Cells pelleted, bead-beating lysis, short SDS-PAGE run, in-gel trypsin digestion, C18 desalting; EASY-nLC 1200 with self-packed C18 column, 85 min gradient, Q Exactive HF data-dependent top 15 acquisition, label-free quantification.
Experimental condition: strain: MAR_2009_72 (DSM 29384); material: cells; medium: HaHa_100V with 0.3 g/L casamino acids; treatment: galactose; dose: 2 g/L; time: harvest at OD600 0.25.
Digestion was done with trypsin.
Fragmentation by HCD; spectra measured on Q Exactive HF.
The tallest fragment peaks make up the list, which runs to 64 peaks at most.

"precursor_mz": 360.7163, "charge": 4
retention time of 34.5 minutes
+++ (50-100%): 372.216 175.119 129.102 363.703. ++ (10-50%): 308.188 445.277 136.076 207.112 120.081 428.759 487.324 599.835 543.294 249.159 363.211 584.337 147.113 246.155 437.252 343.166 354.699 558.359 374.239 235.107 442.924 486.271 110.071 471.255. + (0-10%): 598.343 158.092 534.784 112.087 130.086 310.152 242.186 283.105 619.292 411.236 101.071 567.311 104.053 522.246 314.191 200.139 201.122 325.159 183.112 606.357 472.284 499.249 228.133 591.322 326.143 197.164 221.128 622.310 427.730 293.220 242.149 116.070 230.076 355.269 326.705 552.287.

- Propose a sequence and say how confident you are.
  IKLNDLQGNLRR
Chance of being right: 0.99

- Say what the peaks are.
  {"y6(2+)": 372.22, "y1": 175.12, "y6-NH3(2+)": 363.70, "y5(2+)": 308.19, "y7(2+)": 428.76, "y10(2+)": 599.84, "y9(2+)": 543.29, "b5": 584.34, "y11(3+)": 442.92, "y8(2+)": 486.27, "KLND internal": 471.26, "y5-NH3": 598.34, "y1-NH3": 158.09, "y9-NH3(2+)": 534.78, "imm R-NH3": 112.09, "b2": 242.19, "imm Q": 101.07, "b5-NH3": 567.31, "y2-NH3": 314.19, "LN-CO internal": 200.14, "LN internal": 228.13, "y10-NH3(2+)": 591.32, "LQ internal": 242.15, "ND internal": 230.08, "b3": 355.27}

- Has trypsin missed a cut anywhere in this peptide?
  Missed cleavages: 2; C-terminal to K2 and R11.